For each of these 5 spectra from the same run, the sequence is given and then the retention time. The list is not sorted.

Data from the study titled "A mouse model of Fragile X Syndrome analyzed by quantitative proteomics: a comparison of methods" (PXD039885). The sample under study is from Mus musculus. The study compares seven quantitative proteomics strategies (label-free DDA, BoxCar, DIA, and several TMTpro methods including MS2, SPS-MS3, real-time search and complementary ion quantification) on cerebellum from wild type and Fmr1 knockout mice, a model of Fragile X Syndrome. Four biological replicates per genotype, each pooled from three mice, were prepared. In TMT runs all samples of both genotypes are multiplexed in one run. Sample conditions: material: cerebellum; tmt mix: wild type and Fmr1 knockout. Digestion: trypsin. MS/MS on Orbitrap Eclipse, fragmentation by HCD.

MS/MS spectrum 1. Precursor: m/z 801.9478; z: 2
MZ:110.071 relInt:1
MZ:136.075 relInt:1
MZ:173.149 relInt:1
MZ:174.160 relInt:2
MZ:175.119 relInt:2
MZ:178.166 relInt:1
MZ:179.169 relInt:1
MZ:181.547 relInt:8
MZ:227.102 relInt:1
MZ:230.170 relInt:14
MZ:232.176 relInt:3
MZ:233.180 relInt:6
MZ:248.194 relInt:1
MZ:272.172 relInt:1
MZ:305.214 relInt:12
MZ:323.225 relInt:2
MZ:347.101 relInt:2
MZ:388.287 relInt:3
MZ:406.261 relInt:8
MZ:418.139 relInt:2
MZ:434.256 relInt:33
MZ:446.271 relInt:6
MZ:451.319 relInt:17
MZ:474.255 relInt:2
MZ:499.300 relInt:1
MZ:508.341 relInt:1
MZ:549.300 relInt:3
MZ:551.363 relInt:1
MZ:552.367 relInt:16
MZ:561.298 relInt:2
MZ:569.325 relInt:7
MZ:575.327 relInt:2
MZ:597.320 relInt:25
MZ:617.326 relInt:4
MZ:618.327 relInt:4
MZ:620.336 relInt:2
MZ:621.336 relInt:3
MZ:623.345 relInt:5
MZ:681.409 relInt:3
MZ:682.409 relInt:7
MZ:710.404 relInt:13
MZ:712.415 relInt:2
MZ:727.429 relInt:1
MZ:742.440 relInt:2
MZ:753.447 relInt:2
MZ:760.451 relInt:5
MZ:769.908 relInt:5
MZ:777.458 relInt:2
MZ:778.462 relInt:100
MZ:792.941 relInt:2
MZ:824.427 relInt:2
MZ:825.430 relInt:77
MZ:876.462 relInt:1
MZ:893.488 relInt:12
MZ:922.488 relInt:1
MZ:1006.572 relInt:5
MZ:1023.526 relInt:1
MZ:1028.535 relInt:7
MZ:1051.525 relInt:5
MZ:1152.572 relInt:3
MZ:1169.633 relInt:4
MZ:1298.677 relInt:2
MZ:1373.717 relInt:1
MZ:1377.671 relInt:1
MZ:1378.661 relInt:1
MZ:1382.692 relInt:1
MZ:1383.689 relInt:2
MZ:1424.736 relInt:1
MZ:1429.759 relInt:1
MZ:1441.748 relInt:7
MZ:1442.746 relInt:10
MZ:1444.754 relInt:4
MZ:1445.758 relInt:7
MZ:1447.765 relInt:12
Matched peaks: y1 at 451.32 | y2 at 552.37 | y3 at 681.41 | y4 at 778.46 | y5 at 893.49 | y6 at 1006.57 | y7 at 1169.63 | b1 at 434.26 | b2 at 597.32 | b3 at 710.40 | b4 at 825.43 | b5 at 922.49 | b6 at 1051.53 | b7 at 1152.57 | y4-H2O at 760.45 | y5-NH3 at 876.46 | a1 at 406.26 | a2 at 569.33 | a3 at 682.41 | a6 at 1023.53 | parent-H2O(2+) at 792.94 | int(PE) at 227.10 | imm Y at 136.08 | cleaved tag at 305.21
Rank 1: [TMTpro]-EYIDPETK[TMTpro] [very high]
Eluted at 38.4 min

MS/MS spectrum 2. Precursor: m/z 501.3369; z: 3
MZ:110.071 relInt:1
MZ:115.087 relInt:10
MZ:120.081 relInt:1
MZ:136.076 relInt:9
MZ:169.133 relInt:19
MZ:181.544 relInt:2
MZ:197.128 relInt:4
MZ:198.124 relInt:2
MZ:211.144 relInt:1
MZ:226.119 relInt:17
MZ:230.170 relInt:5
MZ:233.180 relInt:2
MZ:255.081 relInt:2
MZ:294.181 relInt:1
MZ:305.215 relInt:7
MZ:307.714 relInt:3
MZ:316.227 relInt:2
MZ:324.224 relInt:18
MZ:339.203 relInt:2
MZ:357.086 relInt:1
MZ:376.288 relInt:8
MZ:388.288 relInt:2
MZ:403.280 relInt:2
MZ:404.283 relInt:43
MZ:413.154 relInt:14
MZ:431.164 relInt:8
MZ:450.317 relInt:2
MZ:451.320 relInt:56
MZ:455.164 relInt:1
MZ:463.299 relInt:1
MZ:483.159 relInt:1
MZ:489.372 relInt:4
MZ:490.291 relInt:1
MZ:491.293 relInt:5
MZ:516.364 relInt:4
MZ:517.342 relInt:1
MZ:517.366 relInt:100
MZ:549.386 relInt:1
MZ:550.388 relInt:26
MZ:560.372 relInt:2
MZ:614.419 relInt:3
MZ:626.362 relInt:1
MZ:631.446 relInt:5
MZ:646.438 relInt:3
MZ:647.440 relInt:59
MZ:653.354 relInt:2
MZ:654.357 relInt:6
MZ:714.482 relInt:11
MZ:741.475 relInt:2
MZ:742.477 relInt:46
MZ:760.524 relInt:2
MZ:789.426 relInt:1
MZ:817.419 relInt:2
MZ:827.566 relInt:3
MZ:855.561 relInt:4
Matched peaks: y1 at 451.32 | y2 at 550.39 | y3 at 647.44 | y3(2+) at 324.22 | y4 at 760.52 | b1 at 404.28 | b2 at 517.37 | b3 at 614.42 | b4 at 742.48 | b5 at 855.56 | a1 at 376.29 | a2 at 489.37 | a4 at 714.48 | a5 at 827.57 | int(PV-CO) at 169.13 | int(PV) at 197.13 | int(PQ-CO) at 198.12 | int(LP) at 211.14 | int(PQ) at 226.12 | int(LPQ) at 339.20 | cleaved tag at 305.22
Rank 1: [TMTpro]-VLPQIPVK[TMTpro] [very high]
Eluted at 50.6 min

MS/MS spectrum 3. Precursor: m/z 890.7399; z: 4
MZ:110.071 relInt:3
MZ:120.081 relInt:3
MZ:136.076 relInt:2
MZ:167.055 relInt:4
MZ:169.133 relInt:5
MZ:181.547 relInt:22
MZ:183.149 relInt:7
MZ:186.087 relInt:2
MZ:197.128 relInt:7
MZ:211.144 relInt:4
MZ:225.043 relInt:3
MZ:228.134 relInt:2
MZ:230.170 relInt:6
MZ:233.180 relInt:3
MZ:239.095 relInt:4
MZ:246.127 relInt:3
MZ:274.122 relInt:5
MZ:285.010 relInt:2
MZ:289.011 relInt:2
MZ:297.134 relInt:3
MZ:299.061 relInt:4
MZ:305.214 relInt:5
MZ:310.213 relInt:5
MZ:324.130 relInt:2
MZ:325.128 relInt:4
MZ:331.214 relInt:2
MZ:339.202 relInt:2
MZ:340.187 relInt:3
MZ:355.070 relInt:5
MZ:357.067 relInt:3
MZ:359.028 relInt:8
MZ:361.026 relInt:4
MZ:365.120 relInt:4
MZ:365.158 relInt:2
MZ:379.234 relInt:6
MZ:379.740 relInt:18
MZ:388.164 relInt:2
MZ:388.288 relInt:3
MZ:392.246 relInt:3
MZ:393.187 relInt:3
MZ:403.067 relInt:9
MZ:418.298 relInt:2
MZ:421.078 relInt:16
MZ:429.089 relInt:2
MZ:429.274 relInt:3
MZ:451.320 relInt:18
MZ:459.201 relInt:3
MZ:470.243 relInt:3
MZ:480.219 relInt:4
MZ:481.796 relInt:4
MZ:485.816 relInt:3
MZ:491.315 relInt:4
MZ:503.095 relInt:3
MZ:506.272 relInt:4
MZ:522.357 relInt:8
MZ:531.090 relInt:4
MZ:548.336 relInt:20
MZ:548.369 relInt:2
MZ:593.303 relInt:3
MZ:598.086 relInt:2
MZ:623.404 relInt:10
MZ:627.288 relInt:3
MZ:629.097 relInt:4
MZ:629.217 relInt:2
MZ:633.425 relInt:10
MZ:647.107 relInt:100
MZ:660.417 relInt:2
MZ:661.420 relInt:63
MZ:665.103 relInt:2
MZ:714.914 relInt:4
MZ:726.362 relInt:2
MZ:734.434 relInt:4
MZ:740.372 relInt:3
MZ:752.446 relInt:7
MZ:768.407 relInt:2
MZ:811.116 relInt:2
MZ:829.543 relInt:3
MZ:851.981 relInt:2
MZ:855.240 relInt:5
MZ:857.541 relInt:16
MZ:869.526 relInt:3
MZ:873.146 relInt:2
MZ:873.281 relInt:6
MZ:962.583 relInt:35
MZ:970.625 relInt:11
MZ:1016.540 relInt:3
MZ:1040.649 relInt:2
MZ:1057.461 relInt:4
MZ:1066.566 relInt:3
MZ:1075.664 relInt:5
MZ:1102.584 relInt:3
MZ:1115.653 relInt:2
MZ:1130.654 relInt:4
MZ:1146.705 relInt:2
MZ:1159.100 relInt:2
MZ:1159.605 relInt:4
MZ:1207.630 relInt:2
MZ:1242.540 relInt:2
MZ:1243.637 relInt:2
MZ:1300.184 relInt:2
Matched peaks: y1 at 451.32 | y2 at 522.36 | y3 at 623.40 | y4 at 752.45 | y6 at 962.58 | y6(2+) at 481.80 | y7 at 1075.66 | y8 at 1146.71 | y11(2+) at 734.43 | y17(2+) at 1066.57 | y19(2+) at 1159.10 | b1 at 392.25 | b2 at 491.32 | b3 at 548.34 | b4 at 661.42 | b6 at 857.54 | b7 at 970.63 | b8 at 1130.65 | b20(2+) at 1207.63 | a4 at 633.43 | a6 at 829.54 | int(IPV) at 310.21 | int(PIE) at 340.19 | int(C[Carbamidomethyl]LN) at 388.16 | int(PSHA) at 393.19 | int(C[Carbamidomethyl]LNA) at 459.20 | int(PVLC[Carbamidomethyl]) at 470.24 | int(PSHAI) at 506.27 | imm H at 110.07 | imm F at 120.08 | cleaved tag at 305.21 | y19(2+) isotope at 1159.61
Rank 1: [TMTpro]-SVGIPVLC[Carbamidomethyl]LNATDDVFSPSHAIPIETAK[TMTpro] [very high]
Eluted at 62.7 min

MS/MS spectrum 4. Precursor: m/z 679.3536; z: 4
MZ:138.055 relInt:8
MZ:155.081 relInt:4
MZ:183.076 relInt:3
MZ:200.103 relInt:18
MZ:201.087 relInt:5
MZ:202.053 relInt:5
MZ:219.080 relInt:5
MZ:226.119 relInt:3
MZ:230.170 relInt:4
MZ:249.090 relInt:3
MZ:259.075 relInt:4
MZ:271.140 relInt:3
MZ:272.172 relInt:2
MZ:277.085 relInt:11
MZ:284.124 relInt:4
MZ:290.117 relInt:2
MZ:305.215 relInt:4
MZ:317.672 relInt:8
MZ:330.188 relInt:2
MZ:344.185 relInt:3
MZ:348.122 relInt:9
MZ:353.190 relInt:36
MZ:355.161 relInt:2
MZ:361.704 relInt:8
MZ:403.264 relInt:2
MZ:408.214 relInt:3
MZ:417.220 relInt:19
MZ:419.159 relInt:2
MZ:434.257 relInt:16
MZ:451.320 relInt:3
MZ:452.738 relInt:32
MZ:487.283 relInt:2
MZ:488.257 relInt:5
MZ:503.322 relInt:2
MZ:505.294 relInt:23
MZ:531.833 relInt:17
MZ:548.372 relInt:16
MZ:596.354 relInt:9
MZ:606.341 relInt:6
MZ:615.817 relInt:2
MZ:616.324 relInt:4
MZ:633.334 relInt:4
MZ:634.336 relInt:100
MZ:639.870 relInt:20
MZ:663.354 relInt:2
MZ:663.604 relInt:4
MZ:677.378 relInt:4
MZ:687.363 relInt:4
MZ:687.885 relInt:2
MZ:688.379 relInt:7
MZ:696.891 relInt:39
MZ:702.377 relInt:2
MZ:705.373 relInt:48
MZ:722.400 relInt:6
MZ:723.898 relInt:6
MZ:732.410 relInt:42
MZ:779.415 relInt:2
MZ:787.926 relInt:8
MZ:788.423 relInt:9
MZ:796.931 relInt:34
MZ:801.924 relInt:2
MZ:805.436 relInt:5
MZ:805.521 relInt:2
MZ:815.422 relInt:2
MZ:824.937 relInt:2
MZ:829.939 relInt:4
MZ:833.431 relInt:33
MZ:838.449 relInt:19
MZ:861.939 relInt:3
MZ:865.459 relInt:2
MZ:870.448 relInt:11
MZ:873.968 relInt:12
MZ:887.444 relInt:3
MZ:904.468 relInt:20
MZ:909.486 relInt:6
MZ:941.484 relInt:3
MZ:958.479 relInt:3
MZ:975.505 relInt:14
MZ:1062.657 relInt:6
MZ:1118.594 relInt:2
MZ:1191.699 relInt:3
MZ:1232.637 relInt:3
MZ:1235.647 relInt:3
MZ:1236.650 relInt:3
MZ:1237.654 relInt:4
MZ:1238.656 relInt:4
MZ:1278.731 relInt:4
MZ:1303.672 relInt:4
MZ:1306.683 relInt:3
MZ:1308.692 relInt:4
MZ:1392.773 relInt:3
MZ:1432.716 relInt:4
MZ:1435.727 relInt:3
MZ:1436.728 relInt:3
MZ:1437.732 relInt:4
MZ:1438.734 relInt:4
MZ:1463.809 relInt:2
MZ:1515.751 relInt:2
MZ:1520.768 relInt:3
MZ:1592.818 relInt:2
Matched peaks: y1 at 451.32 | y2 at 548.37 | y4 at 805.52 | y4(2+) at 403.26 | y6(2+) at 503.32 | y7 at 1062.66 | y7(2+) at 531.83 | y8 at 1191.70 | y8(2+) at 596.35 | y9 at 1278.73 | y9(2+) at 639.87 | y10 at 1392.77 | y10(2+) at 696.89 | y11 at 1463.81 | y11(2+) at 732.41 | y12(2+) at 796.93 | y13(2+) at 870.45 | y15(2+) at 941.48 | b1 at 434.26 | b2 at 505.29 | b3 at 634.34 | b4 at 705.37 | b5 at 833.43 | b6 at 904.47 | b7 at 975.51 | y10-H2O(2+) at 687.89 | y10-NH3(2+) at 688.38 | y11-NH3(2+) at 723.90 | y12-H2O(2+) at 787.93 | y12-NH3(2+) at 788.42 | y13-CH4SO(2+) at 838.45 | y13-NH3(2+) at 861.94 | y15-CH4SO(2+) at 909.49 | b2-H2O at 487.28 | b3-H2O at 616.32 | b4-H2O at 687.36 | b5-H2O at 815.42 | b6-NH3 at 887.44 | b7-NH3 at 958.48 | a3 at 606.34 | a4 at 677.38 | a5 at 805.44 | parent-CH4SO(4+) at 663.35 | int(AE-H2O) at 183.08 | int(AQ) at 200.10 | int(AE) at 201.09 | int(AM[Oxidation]) at 219.08 | int(M[Oxidation]E-CO) at 249.09 | int(M[Oxidation]E-H2O) at 259.08 | int(AQA) at 271.14 | int(M[Oxidation]E) at 277.09 | int(AAM[Oxidation]) at 290.12 | int(AM[Oxidation]E) at 348.12 | int(AAM[Oxidation]E) at 419.16 | cleaved tag at 305.22 | parent-CH4SO(4+) isotope at 663.60
Rank 1: [TMTpro]-EAEAQAAM[Oxidation]EANSEGSLTRPK[TMTpro] [very high]
Eluted at 32.5 min

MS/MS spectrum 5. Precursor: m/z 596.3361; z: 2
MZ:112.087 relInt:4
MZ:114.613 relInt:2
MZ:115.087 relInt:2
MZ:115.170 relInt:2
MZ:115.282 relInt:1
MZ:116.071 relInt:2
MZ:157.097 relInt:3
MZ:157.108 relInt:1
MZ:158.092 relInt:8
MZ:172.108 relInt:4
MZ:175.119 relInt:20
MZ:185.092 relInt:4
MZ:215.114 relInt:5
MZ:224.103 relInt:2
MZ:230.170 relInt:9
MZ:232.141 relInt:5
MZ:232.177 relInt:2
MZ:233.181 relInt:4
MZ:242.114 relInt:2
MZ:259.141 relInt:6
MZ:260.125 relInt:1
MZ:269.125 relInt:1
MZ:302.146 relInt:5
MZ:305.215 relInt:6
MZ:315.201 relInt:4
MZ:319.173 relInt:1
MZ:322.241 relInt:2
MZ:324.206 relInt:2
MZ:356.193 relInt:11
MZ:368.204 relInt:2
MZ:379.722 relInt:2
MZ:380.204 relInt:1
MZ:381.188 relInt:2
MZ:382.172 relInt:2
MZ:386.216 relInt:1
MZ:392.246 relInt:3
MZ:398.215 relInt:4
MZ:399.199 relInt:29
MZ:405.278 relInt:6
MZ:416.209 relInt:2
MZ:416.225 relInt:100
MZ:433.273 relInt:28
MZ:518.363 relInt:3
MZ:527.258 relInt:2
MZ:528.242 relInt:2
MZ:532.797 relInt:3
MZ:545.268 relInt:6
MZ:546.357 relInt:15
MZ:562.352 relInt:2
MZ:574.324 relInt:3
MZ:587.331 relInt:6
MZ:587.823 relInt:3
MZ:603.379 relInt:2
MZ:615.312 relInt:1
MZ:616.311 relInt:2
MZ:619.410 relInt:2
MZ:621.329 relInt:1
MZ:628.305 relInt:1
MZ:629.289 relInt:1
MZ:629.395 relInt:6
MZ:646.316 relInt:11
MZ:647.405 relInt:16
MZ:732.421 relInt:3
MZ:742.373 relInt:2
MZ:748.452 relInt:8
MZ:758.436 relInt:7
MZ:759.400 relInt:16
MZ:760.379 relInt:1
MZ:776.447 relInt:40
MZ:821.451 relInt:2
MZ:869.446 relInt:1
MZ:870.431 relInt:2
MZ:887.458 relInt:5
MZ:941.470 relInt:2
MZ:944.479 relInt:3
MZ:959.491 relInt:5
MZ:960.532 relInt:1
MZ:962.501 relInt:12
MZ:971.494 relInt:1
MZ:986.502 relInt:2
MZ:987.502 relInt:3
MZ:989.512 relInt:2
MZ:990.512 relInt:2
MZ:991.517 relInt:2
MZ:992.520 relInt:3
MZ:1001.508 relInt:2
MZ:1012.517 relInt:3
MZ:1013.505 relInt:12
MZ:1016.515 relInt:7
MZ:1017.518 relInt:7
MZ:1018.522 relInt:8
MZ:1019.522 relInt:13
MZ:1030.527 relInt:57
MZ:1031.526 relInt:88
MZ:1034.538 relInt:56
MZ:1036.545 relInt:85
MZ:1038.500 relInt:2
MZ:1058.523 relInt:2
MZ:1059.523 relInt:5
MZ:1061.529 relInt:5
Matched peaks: y1 at 175.12 | y2 at 232.14 | y3 at 319.17 | y4 at 416.23 | y5 at 545.27 | y6 at 646.32 | y7 at 759.40 | y7(2+) at 380.20 | b1 at 433.27 | b2 at 546.36 | b3 at 647.41 | b4 at 776.45 | b6 at 960.53 | y1-H2O at 157.11 | y1-NH3 at 158.09 | y2-NH3 at 215.11 | y3-NH3 at 302.15 | y4-H2O at 398.22 | y4-NH3 at 399.20 | y5-H2O at 527.26 | y5-NH3 at 528.24 | y6-H2O at 628.31 | y6-NH3 at 629.29 | y7-NH3 at 742.37 | b3-H2O at 629.40 | b4-H2O at 758.44 | a1 at 405.28 | a2 at 518.36 | a3 at 619.41 | a4 at 748.45 | parent-H2O(2+) at 587.33 | parent-NH3(2+) at 587.82 | int(PS-CO) at 157.10 | int(PS) at 185.09 | int(PSG-H2O) at 224.10 | int(PSG) at 242.11 | imm R-NH3 at 112.09 | cleaved tag at 305.22
Rank 1: [TMTpro]-QLTEPSGR [very high]
Eluted at 26.9 min